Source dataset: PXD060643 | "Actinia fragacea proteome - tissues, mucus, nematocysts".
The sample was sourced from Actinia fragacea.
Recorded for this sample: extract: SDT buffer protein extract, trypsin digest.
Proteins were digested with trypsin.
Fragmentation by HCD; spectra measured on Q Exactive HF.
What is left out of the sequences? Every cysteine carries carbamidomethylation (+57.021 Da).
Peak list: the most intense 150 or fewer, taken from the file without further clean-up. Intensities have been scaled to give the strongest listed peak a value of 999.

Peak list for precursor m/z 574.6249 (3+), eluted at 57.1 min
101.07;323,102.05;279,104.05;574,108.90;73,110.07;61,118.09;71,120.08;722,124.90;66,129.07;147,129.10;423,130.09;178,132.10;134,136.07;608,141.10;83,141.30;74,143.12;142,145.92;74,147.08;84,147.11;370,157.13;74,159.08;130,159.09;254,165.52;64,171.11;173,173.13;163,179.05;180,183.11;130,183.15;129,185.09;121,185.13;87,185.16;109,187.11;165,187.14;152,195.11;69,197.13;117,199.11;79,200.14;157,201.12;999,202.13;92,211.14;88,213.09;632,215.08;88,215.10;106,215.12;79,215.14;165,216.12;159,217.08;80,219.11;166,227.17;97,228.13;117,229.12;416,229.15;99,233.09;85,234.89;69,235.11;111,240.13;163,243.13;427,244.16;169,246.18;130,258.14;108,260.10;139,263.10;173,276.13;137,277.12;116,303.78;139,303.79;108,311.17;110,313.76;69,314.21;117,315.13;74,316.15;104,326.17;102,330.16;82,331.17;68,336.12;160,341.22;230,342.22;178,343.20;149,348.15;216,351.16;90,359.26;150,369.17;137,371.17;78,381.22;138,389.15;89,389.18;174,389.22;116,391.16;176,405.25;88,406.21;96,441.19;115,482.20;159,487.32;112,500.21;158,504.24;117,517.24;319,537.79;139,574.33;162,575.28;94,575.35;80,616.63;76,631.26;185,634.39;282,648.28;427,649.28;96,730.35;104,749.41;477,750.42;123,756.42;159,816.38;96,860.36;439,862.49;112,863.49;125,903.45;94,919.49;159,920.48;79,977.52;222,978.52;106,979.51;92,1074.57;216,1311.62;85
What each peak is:
| m/z | ion |
|---|---|
| 147.11 | y1 |
| 246.18 | y2 |
| 359.26 | y3 |
| 487.32 | y4 |
| 244.16 | y4²⁺ |
| 634.39 | y5 |
| 749.41 | y6 |
| 862.49 | y7 |
| 977.52 | y8 |
| 1074.57 | y9 |
| 537.79 | y9²⁺ |
| 258.14 | b2 |
| 389.18 | b3 |
| 517.24 | b4 |
| 648.28 | b5 |
| 860.36 | b7 |
| 129.10 | y1-H2O |
| 130.09 | y1-NH3 |
| 229.15 | y2-NH3 |
| 240.13 | b2-H2O |
| 371.17 | b3-H2O |
| 500.21 | b4-NH3 |
| 631.26 | b5-NH3 |
| 326.17 | internal-PDI |
| 341.22 | internal-QLV |
| 389.15 | internal-EMQ |
| 389.22 | internal-FQL |
| 391.16 | internal-DFQ |
| 441.19 | internal-PDID |
| 504.24 | internal-IDFQ |
| 101.07 | Imm-Q |
| 102.05 | Imm-E |
| 104.05 | Imm-M |
| 120.08 | Imm-F |
| 649.28 | b5+i |
| 750.42 | y6+i |
| 978.52 | y8+i |
Candidates:
#1 KEMQMPDIDFQLVK, 99%
Elemental formula: C76H124N18O23S2; Calculated mass: 1720.8528 Da; Error: +0.0 ppm; Share of listed intensity explained: 40%; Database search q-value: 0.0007; Source protein: Golgi apparatus protein 1-like isoform X1 (LOC116292546, A0A6P8HIS0); Protein positions: 843-856